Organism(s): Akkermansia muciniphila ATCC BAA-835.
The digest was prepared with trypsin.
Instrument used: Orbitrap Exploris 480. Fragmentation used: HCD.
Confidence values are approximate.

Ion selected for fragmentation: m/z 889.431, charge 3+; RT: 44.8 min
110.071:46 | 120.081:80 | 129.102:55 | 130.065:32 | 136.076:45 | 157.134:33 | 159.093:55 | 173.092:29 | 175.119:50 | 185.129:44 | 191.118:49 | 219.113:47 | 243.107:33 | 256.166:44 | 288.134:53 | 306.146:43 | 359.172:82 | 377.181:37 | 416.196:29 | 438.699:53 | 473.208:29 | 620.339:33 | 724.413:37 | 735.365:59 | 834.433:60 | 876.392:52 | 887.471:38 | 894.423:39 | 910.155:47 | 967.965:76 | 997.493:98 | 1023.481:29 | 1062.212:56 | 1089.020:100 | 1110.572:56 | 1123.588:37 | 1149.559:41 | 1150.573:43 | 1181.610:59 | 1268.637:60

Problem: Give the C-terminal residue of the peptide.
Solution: Arginine, symbol R.

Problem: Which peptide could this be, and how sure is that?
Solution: {"AFSAINQFCTSDLSALYVDTTKDR": "99%"}

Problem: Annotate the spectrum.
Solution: 175.119 -> y(1), 620.339 -> y(5), 735.365 -> y(6), 834.433 -> y(7), 997.493 -> y(8), 1110.572 -> y(9), 1181.610 -> y(10), 1268.637 -> y(11), 894.423 -> y(16)^2+, 967.965 -> y(17)^2+, 1089.020 -> y(19)^2+, 219.113 -> b(2), 306.146 -> b(3), 377.181 -> b(4), 1023.481 -> y(18)-NH3^2+, 288.134 -> b(3)-H2O, 359.172 -> b(4)-H2O, 191.118 -> a(2), 157.134 -> internal-AI-CO, 185.129 -> internal-AI, 243.107 -> internal-NQ, 120.081 -> imm(F), 136.076 -> imm(Y)

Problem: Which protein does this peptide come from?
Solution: Isoleucine--tRNA ligase (ileS, B2UM84), residues 709 to 732.

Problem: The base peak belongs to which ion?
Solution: The annotation at m/z 1089.020 is y(19)^2+, which stands for the last 19 residues (NQFCTSDLSALYVDTTKDR), charge 2+.

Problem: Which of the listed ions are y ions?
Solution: y1, y5, y6, y7, y8, y9, y10, y11, y16, y17 and y19.